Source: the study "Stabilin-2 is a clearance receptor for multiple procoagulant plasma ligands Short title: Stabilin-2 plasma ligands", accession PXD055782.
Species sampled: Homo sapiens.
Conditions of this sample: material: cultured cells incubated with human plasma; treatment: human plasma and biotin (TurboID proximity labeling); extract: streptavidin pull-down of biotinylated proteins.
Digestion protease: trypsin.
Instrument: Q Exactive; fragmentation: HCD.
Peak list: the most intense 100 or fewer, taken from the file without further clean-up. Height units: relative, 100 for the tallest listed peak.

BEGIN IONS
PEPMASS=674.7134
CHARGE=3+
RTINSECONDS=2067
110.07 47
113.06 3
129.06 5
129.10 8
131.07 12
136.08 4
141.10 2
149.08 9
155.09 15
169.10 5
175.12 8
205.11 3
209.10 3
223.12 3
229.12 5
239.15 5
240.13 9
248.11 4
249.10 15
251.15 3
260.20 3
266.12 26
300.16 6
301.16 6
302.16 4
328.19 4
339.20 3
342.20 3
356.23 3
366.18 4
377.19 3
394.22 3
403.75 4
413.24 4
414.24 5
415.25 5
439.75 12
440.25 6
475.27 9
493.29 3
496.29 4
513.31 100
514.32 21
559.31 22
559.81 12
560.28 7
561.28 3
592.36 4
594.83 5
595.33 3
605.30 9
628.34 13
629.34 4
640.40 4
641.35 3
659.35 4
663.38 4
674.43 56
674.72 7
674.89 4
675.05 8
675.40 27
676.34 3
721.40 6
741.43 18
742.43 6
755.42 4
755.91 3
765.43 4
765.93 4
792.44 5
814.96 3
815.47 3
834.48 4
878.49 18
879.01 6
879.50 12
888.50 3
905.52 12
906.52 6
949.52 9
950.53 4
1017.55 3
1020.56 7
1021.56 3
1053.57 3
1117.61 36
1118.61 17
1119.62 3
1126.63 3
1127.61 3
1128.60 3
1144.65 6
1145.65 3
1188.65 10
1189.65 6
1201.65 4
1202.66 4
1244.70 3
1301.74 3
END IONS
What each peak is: 175.12 y_1, 513.31 y_4, 628.34 y_5, 741.43 y_6, 878.49 y_7, 439.75 y_7++, 949.52 y_8, 1020.56 y_9, 1117.61 y_10, 559.31 y_10++, 1188.65 y_11, 594.83 y_11++, 1301.74 y_12, 765.43 y_14++, 814.96 y_15++, 879.01 y_16++, 266.12 b_2, 394.22 b_3, 493.29 b_4, 592.36 b_5, 721.40 b_6, 834.48 b_7, 905.52 b_8, 1144.65 b_11, 641.35 b_12++, 755.42 b_14++, 496.29 y_4-NH3, 248.11 b_2-H2O, 249.10 b_2-NH3, 377.19 b_3-NH3, 888.50 b_8-NH3, 1126.63 b_11-H2O, 1127.61 b_11-NH3, 674.72 prec+++, 141.10 int AP-CO, 169.10 int AP, 209.10 int AH, 229.12 int VE, 240.13 int APA, 251.15 int HL, 328.19 int VVE, 339.20 int PQL, 342.20 int VEI, 356.23 int QKV, 366.18 int HLD, 413.24 int VEIA, 605.30 int PAAHLD, 110.07 Imm-H, 440.25 y_7++ isotope, 514.32 y_4 isotope, 559.81 y_10++ isotope, 595.33 y_11++ isotope, 629.34 y_5 isotope, 675.05 prec+++ isotope, 742.43 y_6 isotope, 755.91 b_14++ isotope, 765.93 y_14++ isotope, 815.47 y_15++ isotope, 906.52 b_8 isotope, 950.53 y_8 isotope, 1021.56 y_9 isotope, 1118.61 y_10 isotope, 1119.62 y_10 2nd isotope, 1145.65 b_11 isotope, 1189.65 y_11 isotope
Sequence: HQKVVEIAPAAHLDPQLR (very strong, 99%)
Modifications: none
Molecular formula: C90H148N28O25
Precursor mass error: +0.7 ppm
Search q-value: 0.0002
Protein match: Pyruvate carboxylase, mitochondrial (PC, P11498)
Neutral mass: 2021.118 Da